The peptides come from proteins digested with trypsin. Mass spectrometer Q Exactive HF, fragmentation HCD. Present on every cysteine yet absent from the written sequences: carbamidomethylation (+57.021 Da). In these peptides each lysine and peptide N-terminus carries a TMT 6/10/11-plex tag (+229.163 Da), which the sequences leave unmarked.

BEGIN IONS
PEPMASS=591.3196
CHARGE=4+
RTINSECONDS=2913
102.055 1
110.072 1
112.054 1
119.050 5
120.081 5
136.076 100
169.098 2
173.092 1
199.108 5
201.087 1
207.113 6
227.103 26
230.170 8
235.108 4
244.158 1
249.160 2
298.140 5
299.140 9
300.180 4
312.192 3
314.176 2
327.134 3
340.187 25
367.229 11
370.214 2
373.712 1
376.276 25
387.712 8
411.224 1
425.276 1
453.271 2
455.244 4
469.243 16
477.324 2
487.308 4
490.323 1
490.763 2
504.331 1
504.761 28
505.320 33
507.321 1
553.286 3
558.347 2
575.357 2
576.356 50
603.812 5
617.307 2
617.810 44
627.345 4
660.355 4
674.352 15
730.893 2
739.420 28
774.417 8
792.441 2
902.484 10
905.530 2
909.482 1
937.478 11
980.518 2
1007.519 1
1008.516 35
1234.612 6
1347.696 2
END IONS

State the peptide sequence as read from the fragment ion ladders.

Precursor record: m/z 591.3196 | charge 4+ | neutral mass 2361.249 Da.

y-ion series, C-terminus onward, starting at 19.018 (water plus a proton):
y1 376.276: +357.258 = K(+229.16)
y2 505.320: +129.044 = E
y3 576.356: +71.036 = A
y4 739.420: +163.064 = Y
y5 902.484: +163.064 = Y
Beyond the last y ion, up to the whole peptide (MH+): 1459.77 = unidentified residues

b series, N-terminal end first, starting from the mass of a proton (1.007):
b1 367.229: +366.222 = H with the terminal +229.16
b3 627.345: +260.116 = maybe L/I + M(+15.99), or P + Y; order not shown
b4 774.417: +147.072 = F
b5 937.478: +163.061 = Y
b6 1008.516: +71.038 = A
b8 1234.612: +226.096 = maybe E + P; order not shown
b9 1347.696: +113.084 = L/I

Between the cleavages of b 1347.696 and y 902.484, by the precursor mass: 113.08 = L/I

Putting the steps together: H[260.116 Da]FYA[226.096 Da]LLYYAEK. This is not a full sequence. Any L could be I.

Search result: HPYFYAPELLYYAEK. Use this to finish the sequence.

PY accounts for the 260.116 gap (calc. 260.116).
PE accounts for the 226.096 gap (calc. 226.095).
Whole peptide: calculated 2361.245 Da, measured 2361.249.

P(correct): 99%
Peak assignments:
y_1	376.276
y_2	505.320
y_3	576.356
y_4	739.420
y_4++	370.214
y_5	902.484
b_1	367.229
b_3	627.345
b_3++	314.176
b_4	774.417
b_4++	387.712
b_5	937.478
b_5++	469.243
b_6	1008.516
b_6++	504.761
b_7++	553.286
b_8	1234.612
b_8++	617.810
b_9	1347.696
b_9++	674.352
b_10++	730.893
y_2-H2O	487.308
y_2-H2O++	244.158
y_3-H2O	558.347
a_5	909.482
a_6	980.518
internal-AP	169.098
internal-AE-CO	173.092
internal-PE-CO	199.108
internal-AE	201.087
internal-YA-CO	207.113
internal-PE	227.103
internal-YA	235.108
internal-APE	298.140
internal-YY-CO	299.140
internal-YY	327.134
internal-PEL	340.187
internal-APEL	411.224
internal-PELL	453.271
E immonium	102.055
H immonium	110.072
F immonium	120.081
Y immonium	136.076
cleaved tag	230.170